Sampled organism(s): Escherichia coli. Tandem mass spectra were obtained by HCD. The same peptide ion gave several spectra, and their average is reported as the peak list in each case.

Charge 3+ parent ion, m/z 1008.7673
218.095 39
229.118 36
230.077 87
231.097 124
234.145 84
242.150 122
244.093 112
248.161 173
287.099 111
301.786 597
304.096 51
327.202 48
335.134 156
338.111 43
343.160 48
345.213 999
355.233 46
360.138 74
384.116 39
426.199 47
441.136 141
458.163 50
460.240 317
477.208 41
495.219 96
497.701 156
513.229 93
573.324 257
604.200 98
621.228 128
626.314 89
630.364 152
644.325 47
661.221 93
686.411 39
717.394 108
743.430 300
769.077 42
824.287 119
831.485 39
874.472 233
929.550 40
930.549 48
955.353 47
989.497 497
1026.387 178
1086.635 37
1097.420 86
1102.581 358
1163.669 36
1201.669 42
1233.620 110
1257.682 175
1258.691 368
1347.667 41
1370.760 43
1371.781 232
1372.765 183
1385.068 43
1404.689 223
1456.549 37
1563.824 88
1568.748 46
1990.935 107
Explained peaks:
229.118 → int(ID)
230.077 → int(GDG)
231.097 → int(TE)
248.161 → y2
287.099 → int(DGN)
304.096 → int(DMG)
327.202 → y3-H2O
335.134 → int(GNY)
345.213 → y3
360.138 → int(TEE)
441.136 → b5-H2O
460.240 → y4
573.324 → y5
604.200 → b6-H2O
661.221 → b7-H2O
686.411 → y6
743.430 → y7
824.287 → b8-H2O
874.472 → y8
989.497 → y9
1102.581 → y10
1233.620 → y11
1347.667 → y12
1404.689 → y13
Best hit: (cm)-GGDGNYGYNAATEEYGNMIDMGILDPTK (high, 90%)
Mods: carboxymethylation on the N-terminus; Chemical formula: C128H190N32O49S2; Calculated monoisotopic mass: 3023.2801 Da; Cleavages seen: 12 of 27; Protein's organism: Escherichia coli